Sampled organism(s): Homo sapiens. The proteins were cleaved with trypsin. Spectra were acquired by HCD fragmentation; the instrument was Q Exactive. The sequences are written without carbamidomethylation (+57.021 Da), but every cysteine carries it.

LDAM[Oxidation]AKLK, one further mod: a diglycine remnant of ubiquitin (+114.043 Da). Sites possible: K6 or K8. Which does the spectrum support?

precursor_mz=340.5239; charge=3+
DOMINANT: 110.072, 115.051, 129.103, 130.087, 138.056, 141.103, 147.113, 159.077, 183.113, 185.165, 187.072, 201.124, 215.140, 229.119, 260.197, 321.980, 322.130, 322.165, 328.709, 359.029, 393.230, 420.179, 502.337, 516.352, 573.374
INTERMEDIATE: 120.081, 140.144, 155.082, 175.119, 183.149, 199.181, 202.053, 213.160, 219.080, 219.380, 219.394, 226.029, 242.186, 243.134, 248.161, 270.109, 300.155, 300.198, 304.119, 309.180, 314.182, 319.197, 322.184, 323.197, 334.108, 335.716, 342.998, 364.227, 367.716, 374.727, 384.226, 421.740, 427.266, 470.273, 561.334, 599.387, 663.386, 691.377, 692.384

The modification must be on K6, not on K8, to fit y1 at 147.113 and y2 at 260.197. Localized to K6: LDAM[Oxidation]AK[GG]LK.

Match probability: 99%
Ion assignments: 129.103 is y1-H2O | 147.113 is y1 | 201.124 is a2 | 130.087 is y1-NH3 | 260.197 is y2 | 573.374 is y4 | 229.119 is b2 | 502.337 is y3 | 334.108 is int. DAM[Oxidation] | 300.155 is b3 | 242.186 is y2-H2O | 427.266 is int. AK[GG]L